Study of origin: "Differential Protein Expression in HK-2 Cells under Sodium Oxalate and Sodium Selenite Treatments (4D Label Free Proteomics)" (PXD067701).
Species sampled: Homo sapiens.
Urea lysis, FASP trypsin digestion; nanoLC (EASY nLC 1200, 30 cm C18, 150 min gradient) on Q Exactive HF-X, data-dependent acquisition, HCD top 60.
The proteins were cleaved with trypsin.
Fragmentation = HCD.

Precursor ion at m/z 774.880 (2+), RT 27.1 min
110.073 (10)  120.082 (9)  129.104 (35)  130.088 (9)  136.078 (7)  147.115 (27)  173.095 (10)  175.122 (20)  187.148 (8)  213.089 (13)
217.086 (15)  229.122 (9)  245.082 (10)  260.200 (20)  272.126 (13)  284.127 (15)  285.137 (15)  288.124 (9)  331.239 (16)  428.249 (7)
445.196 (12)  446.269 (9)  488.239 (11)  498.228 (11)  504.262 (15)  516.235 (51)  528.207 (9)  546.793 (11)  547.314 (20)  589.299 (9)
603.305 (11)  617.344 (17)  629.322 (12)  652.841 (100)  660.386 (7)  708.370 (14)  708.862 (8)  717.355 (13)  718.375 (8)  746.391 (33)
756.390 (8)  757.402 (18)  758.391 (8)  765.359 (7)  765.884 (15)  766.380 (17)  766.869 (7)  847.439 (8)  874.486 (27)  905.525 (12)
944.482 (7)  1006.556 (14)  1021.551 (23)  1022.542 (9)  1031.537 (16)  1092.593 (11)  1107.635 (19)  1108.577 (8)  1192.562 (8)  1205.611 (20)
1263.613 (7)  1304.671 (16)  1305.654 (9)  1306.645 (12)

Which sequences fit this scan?
DEPDAFKELGTGNR
Confidence in the match: 99%
Lower-ranked matches: none close

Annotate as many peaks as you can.
y12^2 652.841
y7 746.391
y8 874.486
y9 1021.551
y1 175.122
y6 617.344
prec-18^2+i 766.380
y12 1304.671
y5 504.262
int. PDA 284.127
a2 217.086
prec-18^2 765.884
y13-18^2 708.370
y13^2 717.355
y10^2 546.793
y10 1092.593
b2 245.082
b5 528.207
immonium F 120.082
y13-17^2 708.862

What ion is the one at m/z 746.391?
That peak, m/z 746.391, is y7: the last 7 residues (ELGTGNR), charge 1+.

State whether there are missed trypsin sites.
1 skipped, after K7.